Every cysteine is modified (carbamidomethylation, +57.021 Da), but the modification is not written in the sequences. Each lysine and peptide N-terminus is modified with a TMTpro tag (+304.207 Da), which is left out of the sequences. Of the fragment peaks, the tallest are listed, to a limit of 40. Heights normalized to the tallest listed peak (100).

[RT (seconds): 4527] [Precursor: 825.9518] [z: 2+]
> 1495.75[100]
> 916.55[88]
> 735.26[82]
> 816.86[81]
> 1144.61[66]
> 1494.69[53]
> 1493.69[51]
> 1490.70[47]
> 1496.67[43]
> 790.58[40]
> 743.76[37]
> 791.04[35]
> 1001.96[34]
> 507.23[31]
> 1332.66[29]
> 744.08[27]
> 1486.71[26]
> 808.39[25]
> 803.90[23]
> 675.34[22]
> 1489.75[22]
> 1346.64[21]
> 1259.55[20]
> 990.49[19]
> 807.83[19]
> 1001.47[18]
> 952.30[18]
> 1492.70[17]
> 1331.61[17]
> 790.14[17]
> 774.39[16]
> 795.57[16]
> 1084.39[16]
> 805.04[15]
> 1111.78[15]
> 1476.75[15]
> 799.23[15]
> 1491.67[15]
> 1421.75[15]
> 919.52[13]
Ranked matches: {"SDLDQLTQSLAR": 0.90}
Modifications: only the fixed ones
Calculated monoisotopic mass: 1649.8909 Da
Precursor mass error: -1.1 ppm
Share of listed intensity explained: 32%
Backbone bonds with an ion: 5 of 11
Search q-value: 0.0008
Observed mass: 1649.889 Da
What each peak is: 507.23 b2 | 675.34 y6 | 735.26 b4 | 816.86 precursor-H2O++ | 916.55 y8 | 1144.61 y10 | 1259.55 y11 | 1476.75 b11

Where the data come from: Source species: Streptomyces formicae. Sample conditions: material: whole-cell biomass; medium: SFM agar; time: 5 days growth. The proteins had been digested by trypsin. The measurements used Orbitrap Eclipse as the mass spectrometer and CID for fragmentation. Low-resolution MS/MS; allow 0.5 m/z on fragment masses.